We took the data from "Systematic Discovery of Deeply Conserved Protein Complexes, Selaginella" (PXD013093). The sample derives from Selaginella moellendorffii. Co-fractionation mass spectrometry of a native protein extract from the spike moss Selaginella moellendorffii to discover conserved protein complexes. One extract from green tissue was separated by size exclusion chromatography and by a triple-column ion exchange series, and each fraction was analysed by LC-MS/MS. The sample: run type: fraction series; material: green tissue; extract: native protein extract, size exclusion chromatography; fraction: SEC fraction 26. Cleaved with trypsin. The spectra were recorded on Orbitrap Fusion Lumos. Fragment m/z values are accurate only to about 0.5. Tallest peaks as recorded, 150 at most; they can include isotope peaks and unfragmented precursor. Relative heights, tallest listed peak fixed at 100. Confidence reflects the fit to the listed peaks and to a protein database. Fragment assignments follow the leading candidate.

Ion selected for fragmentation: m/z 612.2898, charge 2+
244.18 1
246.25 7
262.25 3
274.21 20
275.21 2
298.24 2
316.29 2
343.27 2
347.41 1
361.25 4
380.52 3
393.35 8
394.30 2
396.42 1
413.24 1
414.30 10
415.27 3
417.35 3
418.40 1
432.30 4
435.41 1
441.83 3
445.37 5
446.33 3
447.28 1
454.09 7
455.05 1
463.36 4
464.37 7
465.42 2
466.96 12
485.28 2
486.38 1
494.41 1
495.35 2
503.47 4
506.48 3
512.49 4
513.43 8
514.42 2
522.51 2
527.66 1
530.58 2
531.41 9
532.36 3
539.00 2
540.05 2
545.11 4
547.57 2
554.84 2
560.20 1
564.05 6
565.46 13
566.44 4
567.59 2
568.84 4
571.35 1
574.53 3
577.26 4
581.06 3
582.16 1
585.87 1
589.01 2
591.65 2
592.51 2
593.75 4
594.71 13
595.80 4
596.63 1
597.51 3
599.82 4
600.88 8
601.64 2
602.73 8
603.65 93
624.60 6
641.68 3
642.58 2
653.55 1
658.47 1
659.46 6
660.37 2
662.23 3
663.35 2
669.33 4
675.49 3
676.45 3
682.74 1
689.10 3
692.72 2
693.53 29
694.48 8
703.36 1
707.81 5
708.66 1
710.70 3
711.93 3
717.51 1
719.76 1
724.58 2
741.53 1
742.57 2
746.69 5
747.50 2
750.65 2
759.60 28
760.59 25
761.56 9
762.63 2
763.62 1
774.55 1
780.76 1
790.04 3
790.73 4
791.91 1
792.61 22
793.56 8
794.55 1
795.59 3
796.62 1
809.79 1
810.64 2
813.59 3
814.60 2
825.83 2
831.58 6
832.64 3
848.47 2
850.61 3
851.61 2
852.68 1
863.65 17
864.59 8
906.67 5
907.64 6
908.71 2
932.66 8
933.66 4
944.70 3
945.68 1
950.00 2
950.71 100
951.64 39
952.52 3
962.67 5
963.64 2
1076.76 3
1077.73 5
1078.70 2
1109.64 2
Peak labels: 262.25 y2 +DK, 393.35 y3 +M, 464.37 y4 +A, 565.46 y5 +T, 693.53 y6 +Q, 792.61 y7 +V, 863.65 y8 +A, 950.71 y9 +S, 274.21 b2 +SW, 361.25 b3 +S, 531.41 b5 +AV, 659.46 b6 +Q, 831.58 b8 +TA, 962.67 b9 +M, 1077.73 b10 +D, 675.49 y6-H2O, 676.45 y6-NH3, 932.66 y9-H2O, 466.96 y9-H2O++, 343.27 b3-H2O, 414.30 b4-H2O, 513.43 b5-H2O, 742.57 b7-H2O, 813.59 b8-H2O, 944.70 b9-H2O, 246.25 a2, 603.65 prec-H2O++, 394.30 y3 iso1, 415.27 b4-H2O iso1, 465.42 y4 iso1, 514.42 b5-H2O iso1, 532.36 b5 iso1, 566.44 y5 iso1, 660.37 b6 iso1, 694.48 y6 iso1, 793.56 y7 iso1, 832.64 b8 iso1, 864.59 y8 iso1, 951.64 y9 iso1, 963.64 b9 iso1, 1078.70 b10 iso1
Putative IDs:
* SWSAVQTAMDK (prob. 99%)
Modified residues: none; Elemental formula: C52H82N14O18S; Theoretical neutral mass: 1222.5652 Da; Explained intensity: 59%; Bonds covered: 9 of 10; From protein: Methyltransferase domain-containing protein (SELMODRAFT_86924, D8R816); Protein positions: 213-223; Organism: Selaginella moellendorffii; Order taken from the database: S1-W2